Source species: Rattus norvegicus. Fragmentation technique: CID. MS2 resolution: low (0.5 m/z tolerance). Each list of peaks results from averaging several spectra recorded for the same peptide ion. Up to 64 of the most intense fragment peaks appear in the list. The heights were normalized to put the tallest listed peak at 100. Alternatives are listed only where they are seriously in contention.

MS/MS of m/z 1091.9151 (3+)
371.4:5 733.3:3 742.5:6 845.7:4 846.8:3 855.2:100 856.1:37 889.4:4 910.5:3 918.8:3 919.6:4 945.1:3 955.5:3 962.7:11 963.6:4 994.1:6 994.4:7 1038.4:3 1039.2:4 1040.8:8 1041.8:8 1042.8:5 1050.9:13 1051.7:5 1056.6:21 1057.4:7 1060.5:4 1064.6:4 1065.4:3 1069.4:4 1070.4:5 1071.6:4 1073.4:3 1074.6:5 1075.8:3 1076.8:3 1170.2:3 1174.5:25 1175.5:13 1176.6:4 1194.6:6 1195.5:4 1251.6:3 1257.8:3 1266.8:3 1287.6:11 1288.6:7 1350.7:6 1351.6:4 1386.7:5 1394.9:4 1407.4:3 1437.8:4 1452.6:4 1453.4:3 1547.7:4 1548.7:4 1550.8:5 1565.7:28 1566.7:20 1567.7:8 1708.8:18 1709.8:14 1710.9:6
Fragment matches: {"889.4": "y(8)", "1174.5": "y(11)", "1287.6": "y(12)", "1386.7": "y(13)", "1708.8": "y(16)", "855.2": "y(16)²⁺", "962.7": "y(18)²⁺", "1040.8": "y(20)²⁺", "1194.6": "b(10)", "1251.6": "b(11)", "1350.7": "b(12)", "1437.8": "b(13)", "1565.7": "b(14)", "994.1": "b(18)²⁺", "1050.9": "b(19)²⁺", "1266.8": "b(23)²⁺", "1394.9": "b(26)²⁺", "1069.4": "y(10)-H2O", "1547.7": "b(14)-H2O", "1175.5": "y(11) M+1", "1195.5": "b(10) M+1", "1288.6": "y(12) M+1", "1351.6": "b(12) M+1", "1566.7": "b(14) M+1", "1709.8": "y(16) M+1"}
Shortlist:
1) SVFKPFIFEVGVSQPPQVLSPTFGAQDPVR - 90%
Calculated monoisotopic mass: 3272.7234 Da
Explained intensity: 60%
Backbone bonds with an ion: 11 of 29
Organism: Rattus norvegicus